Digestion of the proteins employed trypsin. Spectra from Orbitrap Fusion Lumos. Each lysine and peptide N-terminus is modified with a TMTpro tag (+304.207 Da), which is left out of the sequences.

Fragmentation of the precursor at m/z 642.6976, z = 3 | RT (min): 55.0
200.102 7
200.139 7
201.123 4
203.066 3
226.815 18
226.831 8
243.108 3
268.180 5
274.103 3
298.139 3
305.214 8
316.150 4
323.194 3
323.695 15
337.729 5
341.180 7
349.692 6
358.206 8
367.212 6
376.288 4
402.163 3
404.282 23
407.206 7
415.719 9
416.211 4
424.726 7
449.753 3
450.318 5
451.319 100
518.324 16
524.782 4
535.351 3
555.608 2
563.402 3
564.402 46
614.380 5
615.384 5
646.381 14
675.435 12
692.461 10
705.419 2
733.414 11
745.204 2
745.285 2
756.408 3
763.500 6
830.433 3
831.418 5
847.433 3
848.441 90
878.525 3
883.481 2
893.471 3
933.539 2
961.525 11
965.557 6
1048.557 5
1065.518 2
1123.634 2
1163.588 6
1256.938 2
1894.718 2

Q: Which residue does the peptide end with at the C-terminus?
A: Residue: lysine (K).

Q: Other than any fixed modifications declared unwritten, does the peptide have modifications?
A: Modifications to report: none.

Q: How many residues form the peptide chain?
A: 12 residues in total.

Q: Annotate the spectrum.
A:
y1	451.319
b5	848.441
y2	564.402
b1	404.282
b2	518.324
b3	646.381
y3-NH3	675.435
b4	733.414
b6	961.525
y3	692.461
intact tag	305.214
int(AQ)	200.102
y6	965.557
b8	1163.588
y4	763.500
b5-NH3	831.418
b7	1048.557
int(SDI)	316.150
a1	376.288
int(IS)	201.123
y5	878.525
int(SDA)	274.103
int(SD)	203.066
int(SDI-H2O)	298.139
b5-H2O	830.433
int(NQ)	243.108
int(SDAQ)	402.163
a4	705.419

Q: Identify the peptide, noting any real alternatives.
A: VNQSDISDAQIK
Confidence: confident

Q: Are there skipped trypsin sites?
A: None.

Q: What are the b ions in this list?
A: b1, b2, b3, b4, b5, b6, b7 and b8.

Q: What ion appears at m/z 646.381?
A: Peak m/z 646.381 -> b3: the first 3 residues (VNQ), charge 1+.